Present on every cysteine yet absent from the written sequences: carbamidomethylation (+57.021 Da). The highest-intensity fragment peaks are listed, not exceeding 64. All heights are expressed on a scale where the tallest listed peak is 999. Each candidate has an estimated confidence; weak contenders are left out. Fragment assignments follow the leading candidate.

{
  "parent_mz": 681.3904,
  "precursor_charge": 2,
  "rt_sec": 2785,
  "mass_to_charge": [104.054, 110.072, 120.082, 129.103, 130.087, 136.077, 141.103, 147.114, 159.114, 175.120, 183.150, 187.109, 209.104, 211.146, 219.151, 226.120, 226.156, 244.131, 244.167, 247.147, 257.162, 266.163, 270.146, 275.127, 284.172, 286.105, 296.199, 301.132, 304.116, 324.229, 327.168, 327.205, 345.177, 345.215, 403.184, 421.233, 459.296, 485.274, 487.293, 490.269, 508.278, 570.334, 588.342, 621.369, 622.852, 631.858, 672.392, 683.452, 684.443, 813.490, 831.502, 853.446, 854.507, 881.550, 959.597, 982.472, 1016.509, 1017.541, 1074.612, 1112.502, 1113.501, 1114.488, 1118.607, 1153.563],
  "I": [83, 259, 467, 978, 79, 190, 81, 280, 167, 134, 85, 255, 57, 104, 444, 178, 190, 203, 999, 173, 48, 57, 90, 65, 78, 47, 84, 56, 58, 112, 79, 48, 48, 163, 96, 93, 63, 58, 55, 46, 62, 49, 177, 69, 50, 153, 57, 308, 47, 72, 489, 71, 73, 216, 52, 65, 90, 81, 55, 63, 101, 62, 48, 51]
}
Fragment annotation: 129.10 (y1-H2O+), 130.09 (y1-NH3+), 136.08 (immonium Y), 147.11 (y1+), 159.11 (a2+), 183.15 (int PI-CO), 187.11 (b2+), 211.15 (int PI), 226.16 (y2-H2O+), 244.13 (int DK), 244.17 (y2+), 270.15 (b3-H2O+), 286.11 (int STD-H2O), 304.12 (int STD), 324.23 (int PIL), 327.17 (int TDK-H2O), 327.21 (y3-H2O+), 345.18 (int TDK), 345.22 (y3+), 403.18 (b4+), 487.29 (int PILY), 490.27 (y4-H2O+), 508.28 (y4+), 588.34 (y10++), 621.37 (y5+), 622.85 (y11-H2O++), 631.86 (y11++), 672.39 (parent-H2O++), 813.49 (y7-H2O+), 831.50 (y7+), 854.51 (b8+), 959.60 (y8+), 1074.61 (y9+), 1118.61 (b10+)
Match: VSTDKPILYTPK
Confidence: almost certain
Other contenders: none
Modifications: none
Formula: C63H104N14O19
Calculated monoisotopic mass: 1360.7602 Da
Precursor mass error: +4.4 ppm
Matched intensity: 61%
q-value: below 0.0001
Protein: Pyrimidine-specific carbamoyl phosphate synthase-aspartate carbamoyl transferase (URA2, A0A1D8PTD1)
Position in protein: 204-215
Taxon: Candida albicans
Neutral mass: 1360.766 Da

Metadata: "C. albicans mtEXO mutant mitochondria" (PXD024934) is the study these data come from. The sample under study is from Candida albicans. The sample was digested using trypsin. Fragmentation was carried out by HCD, with LTQ Orbitrap Elite as the instrument.